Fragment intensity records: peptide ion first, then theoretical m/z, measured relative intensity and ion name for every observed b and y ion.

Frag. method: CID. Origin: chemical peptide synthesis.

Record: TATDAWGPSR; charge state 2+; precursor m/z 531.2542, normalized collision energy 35
173.092 10 b2
175.119 4 y1
262.151 2 y2
274.140 11 b3
359.204 26 y3
389.167 8 b4
394.688 2 y7^2
416.225 100 y4
445.212 40 y8^2
460.204 27 b5
480.730 4 y9^2
602.305 68 y5
646.283 43 b6
673.342 19 y6
703.305 12 b7
788.369 23 y7
800.357 2 b8
887.389 5 b9
889.416 58 y8

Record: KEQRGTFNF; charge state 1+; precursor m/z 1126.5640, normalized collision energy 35
542.305 10 b4
599.326 1 b5
741.368 4 y6
847.442 4 b7
869.426 100 y7
961.485 44 b8
998.469 9 y8

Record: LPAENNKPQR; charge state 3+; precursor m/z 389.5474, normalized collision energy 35
211.144 3 b2
378.709 3 y6^2
400.230 7 y3
443.230 3 y7^2
478.749 32 y8^2
527.275 100 y9^2

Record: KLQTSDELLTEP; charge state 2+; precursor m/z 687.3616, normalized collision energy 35
245.113 4 y2
346.161 5 y3
370.245 4 b3
459.245 5 y4
471.293 2 b4
514.785 9 b9^2
558.325 4 b5
565.309 14 b10^2
572.329 5 y5
629.830 100 b11^2
673.352 5 b6
802.394 4 b7
915.478 12 b8
1028.562 33 b9
1129.610 25 b10
1258.652 65 b11

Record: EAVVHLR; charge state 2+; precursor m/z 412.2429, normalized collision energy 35
175.119 15 y1
201.087 26 b2
262.669 19 y4^2
288.203 34 y2
300.155 26 b3
312.203 59 y5^2
347.722 25 y6^2
399.224 7 b4
425.262 100 y3
524.330 82 y4
536.283 8 b5
623.399 39 y5
649.367 8 b6
694.436 3 y6

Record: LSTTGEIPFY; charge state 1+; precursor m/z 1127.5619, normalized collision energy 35
426.202 22 y3
539.286 16 y4
589.283 16 b6
668.329 3 y5
702.367 100 b7
799.420 4 b8
826.398 4 y7
927.446 4 y8
946.488 32 b9

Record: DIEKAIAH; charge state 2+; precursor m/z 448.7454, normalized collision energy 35
156.077 86 y1
227.114 29 y2
229.118 33 b2
243.632 4 b4^2
270.169 6 y5^2
334.690 27 y6^2
340.198 17 y3
358.161 12 b3
371.211 2 b7^2
391.232 76 y7^2
411.235 57 y4
486.256 7 b4
539.330 68 y5
557.293 13 b5
668.373 100 y6
670.377 21 b6
741.414 61 b7

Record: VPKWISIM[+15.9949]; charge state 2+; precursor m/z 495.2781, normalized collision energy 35
166.053 17 y1
197.128 4 b2
279.137 19 y2
325.223 5 b3
356.213 2 b6^2
366.169 19 y3
397.217 2 y6^2
412.755 4 b7^2
445.744 100 y7^2
479.253 19 y4
511.303 6 b4
624.387 28 b5
665.333 13 y5
711.419 8 b6
793.428 21 y6
824.503 33 b7
890.480 16 y7